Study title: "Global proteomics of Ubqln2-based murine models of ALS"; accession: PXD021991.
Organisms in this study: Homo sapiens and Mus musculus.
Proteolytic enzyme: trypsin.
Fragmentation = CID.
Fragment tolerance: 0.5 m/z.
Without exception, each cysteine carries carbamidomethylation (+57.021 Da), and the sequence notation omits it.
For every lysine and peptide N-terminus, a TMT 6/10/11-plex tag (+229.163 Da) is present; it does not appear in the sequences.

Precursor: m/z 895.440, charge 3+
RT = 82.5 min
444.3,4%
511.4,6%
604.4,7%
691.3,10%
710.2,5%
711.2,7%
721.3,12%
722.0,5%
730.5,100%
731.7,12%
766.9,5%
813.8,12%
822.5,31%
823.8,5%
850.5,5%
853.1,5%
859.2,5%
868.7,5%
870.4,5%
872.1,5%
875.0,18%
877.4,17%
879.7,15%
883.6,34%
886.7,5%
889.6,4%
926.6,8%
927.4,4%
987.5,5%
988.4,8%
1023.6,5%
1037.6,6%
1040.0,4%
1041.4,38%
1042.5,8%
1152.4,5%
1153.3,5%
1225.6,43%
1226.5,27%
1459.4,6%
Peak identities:
y4	444.3
y5	604.4
y6	691.3
y10	1037.6
y11	1152.4
y14²⁺	730.5
y16²⁺	822.5
y17²⁺	879.7
y19²⁺	987.5
b3	511.4
b7	926.6
b10	1225.6
b13²⁺	766.9
b15²⁺	853.1
y14-H2O²⁺	721.3
b8-H2O	1023.6
b18-H2O²⁺	988.4
y16-H2O²⁺ or y16-NH3²⁺	813.8
b19²⁺ or b8	1041.4
parent-H2O³⁺	889.6
b7 iso1	927.4
b10 iso1	1226.5
Leading candidate: APISLSQDPSPPLN(deam)GSTTSCGPDR (very likely)
Modified residues: deamidation on N14 | Formula: C109[13C]4H183N30[15N]O42S | Theoretical neutral mass: 2683.2962 Da | Backbone bonds with an ion: 11 of 23 | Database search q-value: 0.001 | Taxon: Mus musculus | Neutral mass: 2683.298 Da | Order taken from the database: A1-I3, S4-L5, S6-Q7, P9-S10, P11-L13, S16-T18, G21-R24